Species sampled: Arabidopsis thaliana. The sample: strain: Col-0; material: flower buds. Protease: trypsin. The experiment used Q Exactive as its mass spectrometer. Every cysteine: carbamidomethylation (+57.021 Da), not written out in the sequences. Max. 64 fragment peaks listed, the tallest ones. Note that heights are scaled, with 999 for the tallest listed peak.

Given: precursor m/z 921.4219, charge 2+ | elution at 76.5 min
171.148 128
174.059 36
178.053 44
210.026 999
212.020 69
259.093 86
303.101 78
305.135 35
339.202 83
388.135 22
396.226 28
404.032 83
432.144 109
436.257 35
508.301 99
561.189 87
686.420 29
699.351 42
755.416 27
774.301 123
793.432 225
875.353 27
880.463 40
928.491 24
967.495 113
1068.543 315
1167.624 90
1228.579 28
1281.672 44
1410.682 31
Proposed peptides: {"[Acetyl]-MEEENVTSSPSTPVHR": "99%"}
Calculated mass: 1840.8261 Da
Matched intensity: 48%
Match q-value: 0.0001
Precursor neutral mass: 1840.829 Da
Stretches of unproven order: P10-T12, P13-R16
Fragment ions: 174.06 (b1); 259.09 (internal EE); 303.10 (b2); 388.14 (internal EEE); 432.14 (b3); 508.30 (y4); 561.19 (b4); 774.30 (b6); 793.43 (y7); 875.35 (b7); 880.46 (y8); 967.50 (y9); 1068.54 (y10); 1167.62 (y11); 1281.67 (y12); 1410.68 (y13)